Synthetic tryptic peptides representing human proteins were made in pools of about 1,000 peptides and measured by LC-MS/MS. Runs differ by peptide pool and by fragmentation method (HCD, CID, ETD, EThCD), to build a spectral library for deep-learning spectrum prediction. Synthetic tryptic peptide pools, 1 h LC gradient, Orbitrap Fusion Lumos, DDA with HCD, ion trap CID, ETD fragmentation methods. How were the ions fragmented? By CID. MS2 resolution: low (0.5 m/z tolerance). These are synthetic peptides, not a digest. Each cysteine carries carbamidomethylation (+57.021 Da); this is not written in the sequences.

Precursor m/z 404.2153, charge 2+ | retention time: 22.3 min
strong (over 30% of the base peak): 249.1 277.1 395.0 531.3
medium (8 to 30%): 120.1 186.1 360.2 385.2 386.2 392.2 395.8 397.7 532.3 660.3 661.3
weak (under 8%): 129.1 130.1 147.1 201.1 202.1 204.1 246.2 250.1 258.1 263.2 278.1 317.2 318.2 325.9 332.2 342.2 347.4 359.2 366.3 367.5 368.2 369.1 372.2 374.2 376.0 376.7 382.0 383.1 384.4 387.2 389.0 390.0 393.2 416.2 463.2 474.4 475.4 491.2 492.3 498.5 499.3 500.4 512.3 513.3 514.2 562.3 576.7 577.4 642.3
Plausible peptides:
#1 FEDVAVK, almost certain, 99%
Monoisotopic mass: 806.4174 Da
Share of listed intensity explained: 59%
Bond coverage: 6 of 6
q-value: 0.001
Measured neutral mass: 806.416 Da
Order not shown by the fragments: none
Annotation: y1 = 147.1 | y2 = 246.2 | y3 = 317.2 | y4 = 416.2 | y5 = 531.3 | y6 = 660.3 | b2 = 277.1 | b3 = 392.2 | b4 = 491.2 | b5 = 562.3 | y5-H2O = 513.3 | y6-H2O = 642.3 | b3-H2O = 374.2 | a2 = 249.1 | p-H2O++ = 395.0 | b3 isotope = 393.2 | y5 isotope = 532.3